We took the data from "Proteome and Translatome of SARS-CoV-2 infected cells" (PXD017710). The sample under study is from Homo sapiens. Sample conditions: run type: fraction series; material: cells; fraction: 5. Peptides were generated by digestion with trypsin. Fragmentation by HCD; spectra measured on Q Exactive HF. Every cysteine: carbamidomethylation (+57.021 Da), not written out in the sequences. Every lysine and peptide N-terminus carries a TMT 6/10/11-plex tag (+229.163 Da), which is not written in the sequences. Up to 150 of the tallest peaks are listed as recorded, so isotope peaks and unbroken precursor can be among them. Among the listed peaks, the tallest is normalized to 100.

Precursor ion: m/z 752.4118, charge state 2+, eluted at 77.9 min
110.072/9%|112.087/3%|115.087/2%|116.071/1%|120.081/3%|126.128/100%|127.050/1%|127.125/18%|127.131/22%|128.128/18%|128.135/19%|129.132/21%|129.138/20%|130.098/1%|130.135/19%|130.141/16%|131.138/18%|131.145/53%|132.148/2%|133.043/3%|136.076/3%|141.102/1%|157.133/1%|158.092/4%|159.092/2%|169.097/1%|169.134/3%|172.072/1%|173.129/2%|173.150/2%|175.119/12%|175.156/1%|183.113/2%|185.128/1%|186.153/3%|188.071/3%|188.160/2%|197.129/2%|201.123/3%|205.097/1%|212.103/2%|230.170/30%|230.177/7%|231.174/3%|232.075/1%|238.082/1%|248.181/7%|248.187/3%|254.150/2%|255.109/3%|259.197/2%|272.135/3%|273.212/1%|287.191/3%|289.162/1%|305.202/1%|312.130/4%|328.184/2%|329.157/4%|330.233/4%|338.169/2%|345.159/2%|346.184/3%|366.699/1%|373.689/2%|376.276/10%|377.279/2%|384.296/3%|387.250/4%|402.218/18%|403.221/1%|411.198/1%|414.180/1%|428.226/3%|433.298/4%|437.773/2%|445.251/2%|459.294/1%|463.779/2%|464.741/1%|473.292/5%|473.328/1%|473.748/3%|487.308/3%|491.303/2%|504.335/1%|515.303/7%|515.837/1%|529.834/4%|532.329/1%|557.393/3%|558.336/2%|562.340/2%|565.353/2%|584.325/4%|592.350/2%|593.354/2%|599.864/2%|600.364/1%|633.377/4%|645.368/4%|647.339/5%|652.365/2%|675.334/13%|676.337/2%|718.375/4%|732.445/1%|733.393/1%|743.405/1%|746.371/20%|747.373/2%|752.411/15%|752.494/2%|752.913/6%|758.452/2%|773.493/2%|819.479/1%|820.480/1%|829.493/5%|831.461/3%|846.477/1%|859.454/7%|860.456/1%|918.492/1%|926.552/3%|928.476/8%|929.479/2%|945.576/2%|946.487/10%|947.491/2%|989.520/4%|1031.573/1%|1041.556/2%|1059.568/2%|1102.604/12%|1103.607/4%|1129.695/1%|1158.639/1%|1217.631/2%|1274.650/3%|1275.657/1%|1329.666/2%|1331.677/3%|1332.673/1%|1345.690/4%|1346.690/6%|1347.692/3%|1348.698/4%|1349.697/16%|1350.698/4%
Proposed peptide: GDLCAISLVGNR
Match probability: 99%
Mods: only the fixed ones; Chemical formula: C60[13C]4H111N18[15N]O20S; Precursor mass error: +0.8 ppm; Explained intensity: 72%; Backbone bonds with an ion: 11 of 11; From protein: Eukaryotic translation initiation factor 2D (EIF2D, P41214); Location: 130-141; Neutral mass: 1502.809 Da; Order taken from the database: none
Matched peaks: 112.087 imm R-NH3, 126.128 reporter ion, 127.125 reporter ion, 127.131 reporter ion, 128.128 reporter ion, 128.135 reporter ion, 129.132 reporter ion, 129.138 reporter ion, 130.135 reporter ion, 130.141 reporter ion, 131.138 reporter ion, 131.145 reporter ion, 132.148 reporter ion isotope, 133.043 imm C(cam), 158.092 y1-NH3, 175.119 y1, 230.170 whole tag, 231.174 whole tag isotope, 259.197 a1, 272.135 y2-NH3, 287.191 b1, 289.162 y2, 329.157 y3-NH3, 345.159 int LCA, 346.184 y3, 402.218 b2, 403.221 b2 isotope, 428.226 y4-NH3, 445.251 y4, 487.308 a3, 515.303 b3, 558.336 y5, 645.368 y6, 647.339 a4, 675.334 b4, 676.337 b4 isotope, 718.375 a5, 743.405 p-H2O^2+, 746.371 b5, 747.373 b5 isotope, 752.411 p^2+, 752.913 p^2+ isotope, 758.452 y7, 829.493 y8, 831.461 a6, 859.454 b6, 860.456 b6 isotope, 918.492 a7, 928.476 b7-H2O, 929.479 b7-H2O isotope, 946.487 b7, 947.491 b7 isotope, 989.520 y9, 1031.573 a8, 1041.556 b8-H2O, 1059.568 b8, 1102.604 y10, 1103.607 y10 isotope, 1158.639 b9, 1217.631 y11